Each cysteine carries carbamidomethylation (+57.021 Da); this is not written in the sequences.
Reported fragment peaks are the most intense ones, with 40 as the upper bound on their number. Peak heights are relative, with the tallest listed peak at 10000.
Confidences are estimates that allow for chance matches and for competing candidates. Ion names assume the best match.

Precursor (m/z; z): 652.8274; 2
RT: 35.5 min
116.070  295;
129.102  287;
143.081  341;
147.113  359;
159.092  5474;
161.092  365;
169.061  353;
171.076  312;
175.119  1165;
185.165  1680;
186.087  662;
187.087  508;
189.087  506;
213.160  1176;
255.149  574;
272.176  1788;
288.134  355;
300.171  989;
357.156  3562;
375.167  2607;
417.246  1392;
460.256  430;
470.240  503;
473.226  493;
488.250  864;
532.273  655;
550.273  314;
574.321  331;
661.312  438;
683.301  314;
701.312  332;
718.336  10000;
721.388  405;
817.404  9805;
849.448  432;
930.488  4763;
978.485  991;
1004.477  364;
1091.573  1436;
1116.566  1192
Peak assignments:
175.119 → y1
417.246 → y3
532.273 → y4
661.312 → y5
718.336 → y6
817.404 → y7
930.488 → y8
1116.566 → y9
189.087 → b2
375.167 → b3
488.250 → b4
701.312 → y6-17
550.273 → y9-17^2
171.076 → b2-18
357.156 → b3-18
470.240 → b4-18
161.092 → a2
460.256 → a4
185.165 → LV-28 internal
213.160 → LV internal
272.176 → WL-28 internal
288.134 → TW internal
300.171 → WL internal
159.092 → imm W
Top hit: STWLVGEDIER [0.99]
Elemental formula: C57H89N15O20
Theoretical neutral mass: 1303.6408 Da
Error: -0.4 ppm
Backbone bonds with an ion: 8 of 10
Observed mass: 1303.640 Da

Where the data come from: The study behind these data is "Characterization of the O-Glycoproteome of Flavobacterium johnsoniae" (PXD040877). The sample derives from Flavobacterium johnsoniae UW101. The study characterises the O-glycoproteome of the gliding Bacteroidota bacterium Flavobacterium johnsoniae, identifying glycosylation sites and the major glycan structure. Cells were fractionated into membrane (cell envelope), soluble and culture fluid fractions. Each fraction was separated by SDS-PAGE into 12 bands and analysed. Experimental condition: strain: UW101; extract: SDS-PAGE gel bands, trypsin digest. Protease for the digest: trypsin. Source instrument: Orbitrap Fusion Lumos.